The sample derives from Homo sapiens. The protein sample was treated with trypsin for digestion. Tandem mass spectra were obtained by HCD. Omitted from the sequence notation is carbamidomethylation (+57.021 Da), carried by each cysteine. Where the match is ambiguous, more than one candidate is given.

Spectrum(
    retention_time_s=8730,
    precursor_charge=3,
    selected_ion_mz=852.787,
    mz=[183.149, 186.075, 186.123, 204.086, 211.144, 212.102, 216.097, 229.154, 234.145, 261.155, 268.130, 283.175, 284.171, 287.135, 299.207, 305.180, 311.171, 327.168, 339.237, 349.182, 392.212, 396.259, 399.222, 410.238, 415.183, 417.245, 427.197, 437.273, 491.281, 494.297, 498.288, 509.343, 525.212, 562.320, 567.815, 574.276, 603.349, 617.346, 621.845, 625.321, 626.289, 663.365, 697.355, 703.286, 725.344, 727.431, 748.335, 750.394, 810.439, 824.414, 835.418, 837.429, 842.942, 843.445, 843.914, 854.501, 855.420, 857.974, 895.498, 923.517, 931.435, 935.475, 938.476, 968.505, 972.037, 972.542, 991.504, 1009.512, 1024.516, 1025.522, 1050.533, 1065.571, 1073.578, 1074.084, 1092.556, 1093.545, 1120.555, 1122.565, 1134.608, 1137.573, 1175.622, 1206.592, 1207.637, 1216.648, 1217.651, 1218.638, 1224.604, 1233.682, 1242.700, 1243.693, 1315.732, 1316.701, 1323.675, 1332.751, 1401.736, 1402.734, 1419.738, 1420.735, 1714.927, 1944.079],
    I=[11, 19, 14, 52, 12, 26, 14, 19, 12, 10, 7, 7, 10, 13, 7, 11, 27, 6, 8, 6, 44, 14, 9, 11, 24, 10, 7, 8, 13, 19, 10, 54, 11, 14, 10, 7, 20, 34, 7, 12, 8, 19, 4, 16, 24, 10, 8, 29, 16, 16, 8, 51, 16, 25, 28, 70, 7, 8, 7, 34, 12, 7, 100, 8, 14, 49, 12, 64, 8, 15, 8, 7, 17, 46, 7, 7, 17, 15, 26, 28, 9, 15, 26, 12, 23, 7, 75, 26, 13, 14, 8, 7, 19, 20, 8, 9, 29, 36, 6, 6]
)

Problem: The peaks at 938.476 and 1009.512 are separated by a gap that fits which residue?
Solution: That is a gap of 71.036, so it matches alanine (A) (residue mass 71.037).

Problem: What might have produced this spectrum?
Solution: LGKPIPSTEPNVVSQATSSTAVSASK 99%

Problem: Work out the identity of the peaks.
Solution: y10 (938.48), y13 (1224.60), y11 (1009.51), b5 (509.34), y9 (837.43), y4 (392.21), b9 (923.52), b12^2+ (617.35), y8 (750.39), y12 (1137.57), int PNV (311.17), int PN (212.10), b12 (1233.68), b11 (1134.61), int PSTE (415.18), b13 (1332.75), y14 (1323.68), y7 (663.37), y12-17 (1120.56), y13-18 (1206.59), int GK (186.12), b4 (396.26), y6 (562.32), int SQ (216.10), y5 (491.28), int SQA (287.14), y2 (234.15), int PI (211.14), int PIPSTE (625.32), b12-17 (1216.65), y11-18 (991.50), int PI-28 (183.15), int PNVV (410.24), y3 (305.18), b11^2+ (567.82), int IPST (399.22), b13-17 (1315.73), int KPI (339.24), y21^2+ (1024.52), b3 (299.21), int GKP (283.18)

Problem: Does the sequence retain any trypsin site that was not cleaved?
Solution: It has none.